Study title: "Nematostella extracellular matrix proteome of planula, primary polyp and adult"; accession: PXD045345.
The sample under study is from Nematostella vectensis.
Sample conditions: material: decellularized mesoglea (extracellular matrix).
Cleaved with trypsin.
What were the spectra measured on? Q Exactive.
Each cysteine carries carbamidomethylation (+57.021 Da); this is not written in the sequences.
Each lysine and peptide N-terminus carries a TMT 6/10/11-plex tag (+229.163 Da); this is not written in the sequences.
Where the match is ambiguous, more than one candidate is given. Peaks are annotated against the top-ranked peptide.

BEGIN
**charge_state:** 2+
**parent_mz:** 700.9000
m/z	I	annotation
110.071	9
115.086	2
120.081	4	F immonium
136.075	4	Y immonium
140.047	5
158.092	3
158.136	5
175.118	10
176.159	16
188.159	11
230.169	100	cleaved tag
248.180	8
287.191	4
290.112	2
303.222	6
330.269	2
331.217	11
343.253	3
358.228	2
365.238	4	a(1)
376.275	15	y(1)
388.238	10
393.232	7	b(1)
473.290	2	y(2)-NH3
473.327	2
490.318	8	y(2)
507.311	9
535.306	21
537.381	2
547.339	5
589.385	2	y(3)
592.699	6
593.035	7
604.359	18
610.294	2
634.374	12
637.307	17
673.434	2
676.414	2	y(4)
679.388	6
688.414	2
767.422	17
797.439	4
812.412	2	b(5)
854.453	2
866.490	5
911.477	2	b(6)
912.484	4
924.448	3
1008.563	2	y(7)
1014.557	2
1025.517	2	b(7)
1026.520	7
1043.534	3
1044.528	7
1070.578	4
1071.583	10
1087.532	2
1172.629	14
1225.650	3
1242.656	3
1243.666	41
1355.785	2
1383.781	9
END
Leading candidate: YFGQSVNK
Estimated confidence: probable, 90%
Mass error: -0.8 ppm | Share of listed intensity explained: 30% | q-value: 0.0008 | Protein: carnitine O-palmitoyltransferase (NEMVEDRAFT_v1g236240, A7T5N0)